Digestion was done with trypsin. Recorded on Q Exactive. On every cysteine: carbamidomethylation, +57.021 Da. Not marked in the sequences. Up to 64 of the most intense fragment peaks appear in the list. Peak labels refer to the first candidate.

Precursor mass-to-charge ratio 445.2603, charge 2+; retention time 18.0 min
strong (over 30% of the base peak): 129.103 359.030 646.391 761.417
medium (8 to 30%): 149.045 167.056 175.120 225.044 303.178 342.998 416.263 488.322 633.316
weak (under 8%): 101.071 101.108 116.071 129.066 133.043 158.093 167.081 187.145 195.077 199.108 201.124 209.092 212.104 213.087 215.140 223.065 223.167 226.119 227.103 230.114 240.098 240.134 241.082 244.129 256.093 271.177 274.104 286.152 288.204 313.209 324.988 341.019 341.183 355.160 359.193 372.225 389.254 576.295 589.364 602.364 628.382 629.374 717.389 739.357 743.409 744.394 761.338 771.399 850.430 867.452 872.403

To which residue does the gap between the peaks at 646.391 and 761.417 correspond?
That is a gap of 115.026, so it matches aspartate (D) (residue mass 115.027).

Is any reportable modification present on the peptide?
No, there is none to report.

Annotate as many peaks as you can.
[(101.11, "a1"), (158.09, "y1-NH3"), (175.12, "y1"), (226.12, "b2-H2O"), (227.10, "b2-NH3"), (244.13, "b2"), (256.09, "int(DGT-H2O)"), (271.18, "y2-NH3"), (274.10, "int(DGT)"), (288.20, "y2"), (359.19, "int(GTVT)"), (372.23, "y3-NH3"), (389.25, "y3"), (488.32, "y4"), (589.36, "y5"), (628.38, "y6-H2O"), (646.39, "y6"), (743.41, "y7-H2O"), (744.39, "y7-NH3"), (761.42, "y7")]

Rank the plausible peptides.
KDGTVTLR
How sure: near certain, 99%
Likely also present: QEGCLGAR [z=2] - y3 303.18, y4 416.26, y5 576.30, y6 633.32